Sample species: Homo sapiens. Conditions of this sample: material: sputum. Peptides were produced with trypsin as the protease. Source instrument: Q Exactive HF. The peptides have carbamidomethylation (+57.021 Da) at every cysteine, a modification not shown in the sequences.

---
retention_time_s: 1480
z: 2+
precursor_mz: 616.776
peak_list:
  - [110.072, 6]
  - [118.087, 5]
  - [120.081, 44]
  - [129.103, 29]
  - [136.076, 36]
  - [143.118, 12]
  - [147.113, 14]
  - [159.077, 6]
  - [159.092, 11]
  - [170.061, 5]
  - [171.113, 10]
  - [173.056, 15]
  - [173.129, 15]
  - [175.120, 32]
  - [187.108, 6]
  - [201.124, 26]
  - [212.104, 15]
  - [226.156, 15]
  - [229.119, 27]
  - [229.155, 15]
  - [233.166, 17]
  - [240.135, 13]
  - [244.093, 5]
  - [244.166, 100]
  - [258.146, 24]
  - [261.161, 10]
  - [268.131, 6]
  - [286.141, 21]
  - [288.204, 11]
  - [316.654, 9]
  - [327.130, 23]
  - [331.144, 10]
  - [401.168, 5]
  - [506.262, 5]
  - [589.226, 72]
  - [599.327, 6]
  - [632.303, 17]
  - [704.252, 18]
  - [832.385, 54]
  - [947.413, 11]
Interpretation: DGLDPNDFDPK (99%)
Modified residues: none; Molecular formula: C53H77N13O21; Calculated mass: 1231.5357 Da; Backbone bonds with an ion: 6 of 10; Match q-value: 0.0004; Neutral mass: 1231.537 Da; Order not shown by the fragments: D1-G2, P5-D7, F8-D9
Fragment assignments: 120.081: immonium F, 129.103: y1-H2O, 147.113: y1, 173.056: b2, 226.156: y2-H2O, 244.166: y2, 258.146: a3, 268.131: b3-H2O, 286.141: b3, 327.130: internal DPN, 401.168: b4, 506.262: y4, 589.226: internal PNDFD, 832.385: y7, 947.413: y8